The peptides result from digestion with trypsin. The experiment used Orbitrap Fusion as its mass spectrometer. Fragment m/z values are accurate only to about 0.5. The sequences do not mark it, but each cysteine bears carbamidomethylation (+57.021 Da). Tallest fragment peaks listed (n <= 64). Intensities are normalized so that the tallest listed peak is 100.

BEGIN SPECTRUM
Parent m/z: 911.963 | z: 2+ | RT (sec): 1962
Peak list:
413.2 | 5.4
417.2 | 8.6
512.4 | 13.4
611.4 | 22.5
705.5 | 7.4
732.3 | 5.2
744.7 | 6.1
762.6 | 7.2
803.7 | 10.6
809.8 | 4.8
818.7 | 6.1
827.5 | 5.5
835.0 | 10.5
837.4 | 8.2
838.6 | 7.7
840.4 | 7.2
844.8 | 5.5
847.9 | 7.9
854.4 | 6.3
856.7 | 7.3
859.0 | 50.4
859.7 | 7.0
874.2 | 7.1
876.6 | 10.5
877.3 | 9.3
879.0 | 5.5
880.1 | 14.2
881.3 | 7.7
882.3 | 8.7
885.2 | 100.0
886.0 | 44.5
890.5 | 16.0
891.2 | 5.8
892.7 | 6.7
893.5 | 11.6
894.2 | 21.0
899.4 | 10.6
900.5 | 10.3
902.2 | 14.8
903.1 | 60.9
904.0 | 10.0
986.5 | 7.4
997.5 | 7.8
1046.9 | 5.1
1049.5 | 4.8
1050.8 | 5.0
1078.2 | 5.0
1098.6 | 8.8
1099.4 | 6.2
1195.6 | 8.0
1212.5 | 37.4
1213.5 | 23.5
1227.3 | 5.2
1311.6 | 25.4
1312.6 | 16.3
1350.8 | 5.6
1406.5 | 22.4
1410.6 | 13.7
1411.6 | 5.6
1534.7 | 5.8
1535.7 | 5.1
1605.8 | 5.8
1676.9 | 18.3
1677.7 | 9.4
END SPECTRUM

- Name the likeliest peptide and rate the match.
  AEVIVVNTCCFIQAAK [high, 99%]

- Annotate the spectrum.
  903.1 is prec-H2O^2+, 1212.5 is y10, 1311.6 is y11, 1213.5 is y10 13C, 611.4 is b6, 1406.5 is b12, 1312.6 is y11 13C, 1410.6 is y12, 512.4 is b5, 876.6 is y15^2+, 1098.6 is y9, 417.2 is y4, 837.4 is y7, 1195.6 is y10-NH3, 997.5 is y8, 986.5 is b9, 762.6 is y13^2+, 1099.4 is y9 13C, 1534.7 is b13, 1411.6 is y12 13C, 413.2 is b4, 1535.7 is b13 13C

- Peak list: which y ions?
  y4, y7, y8, y9, y10, y11, y12, y13 and y15.